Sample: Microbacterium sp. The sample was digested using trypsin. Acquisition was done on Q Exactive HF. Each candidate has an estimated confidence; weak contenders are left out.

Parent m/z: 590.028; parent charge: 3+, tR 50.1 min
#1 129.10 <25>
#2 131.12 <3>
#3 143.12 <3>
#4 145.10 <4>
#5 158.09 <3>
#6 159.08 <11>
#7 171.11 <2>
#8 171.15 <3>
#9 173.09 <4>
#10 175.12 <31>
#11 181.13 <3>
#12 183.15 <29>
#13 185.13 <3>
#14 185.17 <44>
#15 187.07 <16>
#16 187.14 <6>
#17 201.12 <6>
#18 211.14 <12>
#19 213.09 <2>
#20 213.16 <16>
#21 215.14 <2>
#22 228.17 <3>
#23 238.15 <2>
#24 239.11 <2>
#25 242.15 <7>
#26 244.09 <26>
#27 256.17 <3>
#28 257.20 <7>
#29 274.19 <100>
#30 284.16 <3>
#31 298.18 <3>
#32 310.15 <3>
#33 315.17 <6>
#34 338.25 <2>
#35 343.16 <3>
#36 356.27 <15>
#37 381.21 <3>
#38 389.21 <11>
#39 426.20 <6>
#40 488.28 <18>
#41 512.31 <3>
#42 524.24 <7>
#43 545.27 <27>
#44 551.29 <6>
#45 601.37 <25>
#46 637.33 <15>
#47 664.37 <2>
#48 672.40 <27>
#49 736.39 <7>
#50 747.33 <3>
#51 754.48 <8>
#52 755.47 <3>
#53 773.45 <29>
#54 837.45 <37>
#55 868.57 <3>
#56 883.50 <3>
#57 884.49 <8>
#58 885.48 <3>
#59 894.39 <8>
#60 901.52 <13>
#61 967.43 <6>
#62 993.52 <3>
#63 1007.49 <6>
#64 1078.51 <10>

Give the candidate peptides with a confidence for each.
* KKVPLSTLQTALVDVR, 0.99

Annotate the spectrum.
m/z 175.12: y(1)
m/z 274.19: y(2)
m/z 389.21: y(3)
m/z 488.28: y(4)
m/z 601.37: y(5)
m/z 672.40: y(6)
m/z 773.45: y(7)
m/z 901.52: y(8)
m/z 257.20: b(2)
m/z 129.10: b(2)²⁺
m/z 356.27: b(3)
m/z 754.48: b(7)
m/z 158.09: y(1)-NH3
m/z 883.50: y(8)-H2O
m/z 884.49: y(8)-NH3
m/z 338.25: b(3)-H2O
m/z 145.10: internal TA-CO
m/z 173.09: internal TA
m/z 183.15: internal PL-CO
m/z 185.13: internal AL
m/z 187.14: internal TL-CO
m/z 201.12: internal LS
m/z 211.14: internal PL
m/z 215.14: internal TL
m/z 228.17: internal KV
m/z 242.15: internal LQ
m/z 298.18: internal PLS
m/z 512.31: internal PLSTL
Probably mixed in: VIVAATHAIFSDPASDR (3+), giving b(2) 213.16, y(5) 545.27, y(7) 747.33, y(8) 894.39, y(10) 1078.51